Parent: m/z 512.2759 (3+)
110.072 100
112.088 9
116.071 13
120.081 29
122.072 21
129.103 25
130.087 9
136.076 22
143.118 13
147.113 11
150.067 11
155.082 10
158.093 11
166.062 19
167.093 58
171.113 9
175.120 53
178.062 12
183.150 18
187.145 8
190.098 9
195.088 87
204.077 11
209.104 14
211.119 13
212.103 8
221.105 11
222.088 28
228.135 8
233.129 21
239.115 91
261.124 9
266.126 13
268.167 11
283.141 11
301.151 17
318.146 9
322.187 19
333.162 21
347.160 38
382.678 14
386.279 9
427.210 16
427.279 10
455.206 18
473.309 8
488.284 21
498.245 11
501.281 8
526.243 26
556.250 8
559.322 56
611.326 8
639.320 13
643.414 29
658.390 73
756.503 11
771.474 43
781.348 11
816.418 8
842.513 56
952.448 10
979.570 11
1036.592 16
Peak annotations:
175.120,y1 +R
488.284,y4 +GIE[Methyl]
559.322,y5 +A
658.390,y6 +V
771.474,y7 +I
842.513,y8 +A
979.570,y9 +H
1036.592,y10 +G
239.115,b2 +TH
556.250,b5 +PYG
347.160,b6++ +H
382.678,b7++ +A
158.093,y1-NH3
301.151,y2-NH3
221.105,b2-H2O
211.119,a2
143.118,internal VA-CO
167.093,internal GH-CO
171.113,internal VA
195.088,internal GH
209.104,internal HA
228.135,internal VAG
233.129,internal PY-CO
261.124,internal PY
266.126,internal GHA
318.146,internal PYG
322.187,internal HAI
455.206,internal HPYG
526.243,internal PYGHA
110.072,H immonium
112.088,R-NH3 immonium
136.076,Y immonium
Sequences that fit:
1) THPYGHAIVAGIE[Methyl]R - 0.90
PTMs: methylation on E13
Explained intensity: 69%
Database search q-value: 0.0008
From protein: 60S ribosomal protein L27 (NCU01827, Q1K580)
Protein positions: 34-47
Species: Neurospora crassa
Neutral mass: 1533.806 Da
Order taken from the database: T1-H2, P3-Y4, G11-E13

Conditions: The sample was taken from Neurospora crassa. Experimental condition: strain: FGSC 2489; genotype: wild type; medium: Vogel's salts, pre-grown on 2% sucrose; treatment: cellobiose; dose: 0.5%; time: 2 minute. The peptides result from digestion with trypsin. Mass spectrometer: Q Exactive.